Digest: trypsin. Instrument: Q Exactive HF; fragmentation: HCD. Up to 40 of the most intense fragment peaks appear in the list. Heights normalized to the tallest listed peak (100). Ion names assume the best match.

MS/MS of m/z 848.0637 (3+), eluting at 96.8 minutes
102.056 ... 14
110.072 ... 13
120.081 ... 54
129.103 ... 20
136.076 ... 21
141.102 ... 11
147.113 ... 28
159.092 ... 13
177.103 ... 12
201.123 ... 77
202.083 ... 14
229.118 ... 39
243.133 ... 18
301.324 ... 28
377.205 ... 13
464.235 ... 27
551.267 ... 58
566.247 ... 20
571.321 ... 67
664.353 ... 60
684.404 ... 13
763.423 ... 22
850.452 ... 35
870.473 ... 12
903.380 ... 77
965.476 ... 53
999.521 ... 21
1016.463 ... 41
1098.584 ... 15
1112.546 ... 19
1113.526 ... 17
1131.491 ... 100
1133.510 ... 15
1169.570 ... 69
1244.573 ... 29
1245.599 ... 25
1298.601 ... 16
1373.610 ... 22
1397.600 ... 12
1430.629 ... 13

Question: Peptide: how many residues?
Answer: A total of 23 residues.

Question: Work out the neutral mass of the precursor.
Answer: Computed: 2541.169 Da. Method: (m/z − 1.00728) × 3.

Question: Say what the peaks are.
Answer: 147.113 = y_1; 377.205 = y_3; 464.235 = y_4; 551.267 = y_5; 664.353 = y_6; 763.423 = y_7; 850.452 = y_8; 965.476 = y_9; 1112.546 = y_10; 1169.570 = y_11; 1298.601 = y_12; 229.118 = b_2; 903.380 = b_8; 1016.463 = b_9; 1131.491 = b_10; 566.247 = b_10++; 1244.573 = b_11; 1373.610 = b_12; 1430.629 = b_13; 129.103 = y_1-H2O; 201.123 = a_2; 202.083 = internal SN; 243.133 = internal LE; 102.056 = immonium E; 120.081 = immonium F

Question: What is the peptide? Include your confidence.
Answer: DLSDRSNDIDLEGFDSVISSTEK, probability 0.99

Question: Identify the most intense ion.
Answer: The signal at m/z 1131.491 corresponds to b_10, namely the first 10 residues (DLSDRSNDID), charge 1+.

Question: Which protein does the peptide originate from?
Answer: SH3 domain-containing kinase-binding protein 1 (Sh3kbp1, Q8R550), residues 497 to 519.